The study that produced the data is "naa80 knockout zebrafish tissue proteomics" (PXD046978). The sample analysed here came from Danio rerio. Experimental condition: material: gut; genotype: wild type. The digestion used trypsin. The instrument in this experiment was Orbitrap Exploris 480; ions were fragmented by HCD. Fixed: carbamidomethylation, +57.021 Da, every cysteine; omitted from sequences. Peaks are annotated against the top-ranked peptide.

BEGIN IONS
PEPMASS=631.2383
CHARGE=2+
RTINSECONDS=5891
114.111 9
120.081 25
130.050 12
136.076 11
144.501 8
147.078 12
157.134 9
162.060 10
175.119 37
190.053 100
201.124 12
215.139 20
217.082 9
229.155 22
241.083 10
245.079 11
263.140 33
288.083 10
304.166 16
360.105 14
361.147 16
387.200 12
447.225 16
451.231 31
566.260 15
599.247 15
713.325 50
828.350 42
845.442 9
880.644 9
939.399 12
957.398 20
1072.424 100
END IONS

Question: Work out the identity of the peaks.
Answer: imm F = 120.081, a1 = 162.060, y1 = 175.119, b1 = 190.053, int(DE-CO) = 217.082, b2-CH4SO = 241.083, int(DE) = 245.079, y2 = 304.166, int(DED) = 360.105, y3 = 451.231, y4 = 566.260, y5 = 713.325, y6 = 828.350, y7 = 957.398, y8 = 1072.424

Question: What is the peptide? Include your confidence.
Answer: [Acetyl]-M[Oxidation]DEDFDFER
Assignment confidence: 99%

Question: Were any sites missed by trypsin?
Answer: None present.

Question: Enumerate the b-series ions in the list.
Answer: b1.

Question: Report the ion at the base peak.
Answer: The m/z 1072.424 peak is y8, meaning the last 8 residues (DEDFDFER), charge 1+.